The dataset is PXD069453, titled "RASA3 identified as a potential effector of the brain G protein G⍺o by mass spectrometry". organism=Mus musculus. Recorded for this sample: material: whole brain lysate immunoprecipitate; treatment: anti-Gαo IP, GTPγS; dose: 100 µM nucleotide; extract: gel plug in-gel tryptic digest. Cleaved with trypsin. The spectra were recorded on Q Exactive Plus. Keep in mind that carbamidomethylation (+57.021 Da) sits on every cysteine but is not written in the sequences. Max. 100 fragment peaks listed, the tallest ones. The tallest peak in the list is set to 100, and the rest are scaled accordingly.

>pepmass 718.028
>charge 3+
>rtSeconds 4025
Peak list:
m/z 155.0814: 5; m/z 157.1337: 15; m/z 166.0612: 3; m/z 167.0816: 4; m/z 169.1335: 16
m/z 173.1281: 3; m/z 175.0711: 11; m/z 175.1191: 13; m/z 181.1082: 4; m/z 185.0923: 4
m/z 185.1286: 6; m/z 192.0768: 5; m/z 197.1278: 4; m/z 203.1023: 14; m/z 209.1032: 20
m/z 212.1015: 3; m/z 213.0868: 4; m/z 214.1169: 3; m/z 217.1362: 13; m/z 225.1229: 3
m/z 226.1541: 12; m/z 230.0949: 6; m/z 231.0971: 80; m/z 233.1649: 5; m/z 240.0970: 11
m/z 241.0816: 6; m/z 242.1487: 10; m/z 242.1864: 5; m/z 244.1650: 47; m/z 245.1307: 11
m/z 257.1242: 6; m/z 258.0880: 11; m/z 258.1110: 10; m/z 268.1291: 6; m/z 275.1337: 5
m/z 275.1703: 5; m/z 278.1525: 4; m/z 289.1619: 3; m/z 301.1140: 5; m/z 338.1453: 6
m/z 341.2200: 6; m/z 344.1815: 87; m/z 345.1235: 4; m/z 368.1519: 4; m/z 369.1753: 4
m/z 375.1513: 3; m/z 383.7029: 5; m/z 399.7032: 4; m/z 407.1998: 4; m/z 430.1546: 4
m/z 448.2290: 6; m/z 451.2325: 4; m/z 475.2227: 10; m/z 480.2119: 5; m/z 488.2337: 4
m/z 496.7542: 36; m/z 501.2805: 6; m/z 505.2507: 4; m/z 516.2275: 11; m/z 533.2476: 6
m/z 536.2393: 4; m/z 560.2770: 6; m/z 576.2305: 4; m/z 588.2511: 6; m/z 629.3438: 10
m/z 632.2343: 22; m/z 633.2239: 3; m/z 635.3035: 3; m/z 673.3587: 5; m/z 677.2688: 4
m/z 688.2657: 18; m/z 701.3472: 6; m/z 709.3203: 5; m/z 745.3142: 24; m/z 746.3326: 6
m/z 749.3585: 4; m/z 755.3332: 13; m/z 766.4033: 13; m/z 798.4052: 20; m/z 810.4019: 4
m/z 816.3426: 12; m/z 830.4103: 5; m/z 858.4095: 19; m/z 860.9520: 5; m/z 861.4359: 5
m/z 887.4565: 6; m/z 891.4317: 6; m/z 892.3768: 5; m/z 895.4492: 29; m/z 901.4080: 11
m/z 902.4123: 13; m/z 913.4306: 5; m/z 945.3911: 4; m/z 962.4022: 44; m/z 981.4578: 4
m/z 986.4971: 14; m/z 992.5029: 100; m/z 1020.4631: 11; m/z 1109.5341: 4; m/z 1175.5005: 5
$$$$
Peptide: SSPCSTGEILKPPPPSEGSPK (90%)
Modifications: only the fixed ones | Formula: C92H150N24O33S | Calculated monoisotopic mass: 2151.0518 Da | Explained intensity: 28% | Cleavages seen: 7 of 20 | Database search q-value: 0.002 | Taxon: Mus musculus | Precursor neutral mass: 2151.062 Da | Order not fixed by the main ion series: P3-C4, S5-K11, P15-S19, P20-K21
Fragment matches:
175.0711,b(2)+
226.1541,y(2)-H2O+
244.1650,y(2)+
345.1235,SPC internal
375.1513,STGE internal
399.7032,y(8)++
448.2290,y(9)++
496.7542,y(10)++
632.2343,PCSTGE internal
701.3472,y(7)+
798.4052,y(8)+
860.9520,y(17)++
895.4492,y(9)+
992.5029,y(10)+